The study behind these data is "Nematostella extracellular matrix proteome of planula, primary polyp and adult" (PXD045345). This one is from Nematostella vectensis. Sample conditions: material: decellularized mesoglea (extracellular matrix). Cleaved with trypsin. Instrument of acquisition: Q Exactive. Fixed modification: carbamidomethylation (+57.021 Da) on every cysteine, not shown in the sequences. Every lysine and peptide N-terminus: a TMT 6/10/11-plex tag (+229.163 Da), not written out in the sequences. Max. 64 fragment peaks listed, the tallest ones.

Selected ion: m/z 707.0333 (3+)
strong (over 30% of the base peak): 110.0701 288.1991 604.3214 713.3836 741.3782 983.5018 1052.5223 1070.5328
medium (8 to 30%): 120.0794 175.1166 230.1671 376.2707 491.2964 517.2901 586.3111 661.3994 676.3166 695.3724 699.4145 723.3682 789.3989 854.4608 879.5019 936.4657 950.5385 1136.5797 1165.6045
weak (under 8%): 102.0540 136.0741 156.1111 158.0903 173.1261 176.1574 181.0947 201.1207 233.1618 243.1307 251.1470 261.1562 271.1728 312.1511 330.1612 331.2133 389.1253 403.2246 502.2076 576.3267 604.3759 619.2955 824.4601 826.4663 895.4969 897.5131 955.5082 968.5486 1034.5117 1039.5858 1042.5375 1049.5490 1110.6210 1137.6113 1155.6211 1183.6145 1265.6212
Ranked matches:
  TWSHLESIFIGSEDIR [99%]
Bonds covered: 14 of 15 | Protein: AAA+ ATPase domain-containing protein (NEMVEDRAFT_v1g159788, A7RKK0) | Position in protein: 1499-1514 | Protein's organism: Nematostella vectensis | Precursor neutral mass: 2118.078 Da
Explained peaks: 741.3782 b4; 288.1991 y2; 110.0701 H immonium; 713.3836 b10-H2O++; 1052.5223 b7-H2O; 983.5018 b6; 604.3214 b3; 1070.5328 b7; 175.1166 y1; 676.3166 y6; 854.4608 b5; 936.4657 y8; 723.3682 b4-H2O; 789.3989 y7; 120.0794 F immonium; 230.1671 whole tag; 586.3111 b3-H2O; 1165.6045 b8-H2O; 1136.5797 y10; 517.2901 b2; 1265.6212 y11; 826.4663 a5; 233.1618 int. IF-CO; 312.1511 int. LES-H2O; 955.5082 a6; 271.1728 y2-NH3; 1049.5490 y9; 1042.5375 a7; 330.1612 int. LES; 331.2133 b1; 1155.6211 a8; 389.1253 int. GSED; 243.1307 int. LE; 158.0903 y1-NH3; 403.2246 y3; 576.3267 a3; 201.1207 int. SI; 619.2955 y5; 173.1261 int. SI-CO; 261.1562 int. IF; 1183.6145 b8; 102.0540 E immonium; 251.1470 int. HL